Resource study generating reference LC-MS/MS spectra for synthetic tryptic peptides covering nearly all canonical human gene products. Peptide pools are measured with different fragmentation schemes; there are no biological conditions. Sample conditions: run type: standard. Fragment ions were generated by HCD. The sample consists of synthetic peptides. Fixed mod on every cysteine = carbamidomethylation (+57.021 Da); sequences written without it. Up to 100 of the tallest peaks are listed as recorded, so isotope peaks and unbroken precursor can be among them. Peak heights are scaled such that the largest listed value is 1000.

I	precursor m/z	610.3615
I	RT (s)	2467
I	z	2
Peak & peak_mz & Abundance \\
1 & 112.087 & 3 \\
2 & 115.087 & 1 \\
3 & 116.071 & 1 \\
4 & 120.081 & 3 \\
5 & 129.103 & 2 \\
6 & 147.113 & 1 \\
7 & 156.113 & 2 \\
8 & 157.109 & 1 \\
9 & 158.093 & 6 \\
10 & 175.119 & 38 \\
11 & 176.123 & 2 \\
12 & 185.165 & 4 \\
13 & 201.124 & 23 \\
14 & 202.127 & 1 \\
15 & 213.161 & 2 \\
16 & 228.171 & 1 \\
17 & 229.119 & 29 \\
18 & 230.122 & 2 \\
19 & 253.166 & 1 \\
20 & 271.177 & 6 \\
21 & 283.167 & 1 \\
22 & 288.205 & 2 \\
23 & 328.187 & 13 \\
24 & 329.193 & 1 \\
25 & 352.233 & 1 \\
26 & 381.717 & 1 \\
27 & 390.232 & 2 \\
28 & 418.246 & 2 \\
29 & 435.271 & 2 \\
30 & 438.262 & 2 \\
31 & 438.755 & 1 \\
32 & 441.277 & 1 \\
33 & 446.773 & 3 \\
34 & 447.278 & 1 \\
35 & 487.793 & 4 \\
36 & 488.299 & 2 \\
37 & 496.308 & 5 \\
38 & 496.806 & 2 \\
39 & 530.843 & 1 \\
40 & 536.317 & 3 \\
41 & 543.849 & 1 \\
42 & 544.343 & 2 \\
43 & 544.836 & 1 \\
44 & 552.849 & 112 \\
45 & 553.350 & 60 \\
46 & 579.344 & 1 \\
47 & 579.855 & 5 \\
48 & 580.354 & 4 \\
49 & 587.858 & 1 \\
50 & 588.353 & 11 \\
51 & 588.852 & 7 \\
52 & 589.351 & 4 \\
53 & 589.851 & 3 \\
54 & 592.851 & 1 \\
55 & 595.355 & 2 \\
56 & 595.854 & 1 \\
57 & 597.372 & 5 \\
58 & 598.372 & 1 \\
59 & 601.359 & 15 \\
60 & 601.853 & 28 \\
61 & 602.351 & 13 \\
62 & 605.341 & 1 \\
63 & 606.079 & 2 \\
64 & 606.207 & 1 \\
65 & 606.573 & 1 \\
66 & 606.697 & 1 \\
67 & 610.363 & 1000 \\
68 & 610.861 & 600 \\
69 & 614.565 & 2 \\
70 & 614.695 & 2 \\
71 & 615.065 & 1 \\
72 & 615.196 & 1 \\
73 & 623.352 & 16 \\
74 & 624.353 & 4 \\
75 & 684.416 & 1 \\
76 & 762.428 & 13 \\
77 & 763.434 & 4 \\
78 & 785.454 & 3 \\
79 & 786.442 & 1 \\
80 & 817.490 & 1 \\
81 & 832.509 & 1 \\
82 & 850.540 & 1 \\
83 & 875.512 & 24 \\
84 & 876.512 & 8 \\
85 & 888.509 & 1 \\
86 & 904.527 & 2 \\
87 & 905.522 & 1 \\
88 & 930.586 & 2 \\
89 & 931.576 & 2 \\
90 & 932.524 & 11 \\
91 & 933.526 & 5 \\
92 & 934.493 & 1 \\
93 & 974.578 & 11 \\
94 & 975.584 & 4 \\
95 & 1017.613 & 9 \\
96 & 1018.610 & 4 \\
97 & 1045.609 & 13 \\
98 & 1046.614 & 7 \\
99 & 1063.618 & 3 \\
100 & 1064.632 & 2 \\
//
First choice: DLVLRSTFLR (confidence 99%)
Modified residues: none
Precursor error: -0.0 ppm
Intensity explained: 96%
Bond coverage: 9 of 9
Observed mass: 1218.708 Da
Residues whose order the peaks leave open: none
What each peak is: imm(R-NH3) (112.087); imm(F) (120.081); y1-H2O (157.109); y1-NH3 (158.093); y1 (175.119); y1 M+1 (176.123); int(LV-CO) (185.165); a2 (201.124); a2 M+1 (202.127); int(LV) (213.161); b2 (229.119); b2 M+1 (230.122); y2-NH3 (271.177); y2 (288.205); b3 (328.187); b3 M+1 (329.193); y6-NH3 2+ (381.717); y6 2+ (390.232); y3-NH3 (418.246); y3 (435.271); y7-NH3 2+ (438.262); b4 (441.277); y7 2+ (446.773); y7 2+ M+1 (447.278); y8-NH3 2+ (487.793); y8-NH3 2+ M+1 (488.299); y8 2+ (496.308); y8 2+ M+1 (496.806); y4 (536.317); y9-H2O 2+ (543.849); y9 2+ (552.849); y9 2+ M+1 (553.350); b5 (597.372); b5 M+1 (598.372); precursor-H2O 2+ (601.359); precursor-NH3 2+ (601.853); precursor-NH3 2+ M+1 (602.351); y5-H2O (605.341); precursor 2+ (610.363); precursor 2+ M+1 (610.861); y5 (623.352); y5 M+1 (624.353); y6-NH3 (762.428); y6-NH3 M+1 (763.434); b7 (785.454); y7-NH3 (875.512); y7-NH3 M+1 (876.512); a8 (904.527); b8 (932.524); b8 M+1 (933.526); y8-NH3 (974.578); y8-NH3 M+1 (975.584); a9 (1017.613); a9 M+1 (1018.610); b9 (1045.609); b9 M+1 (1046.614)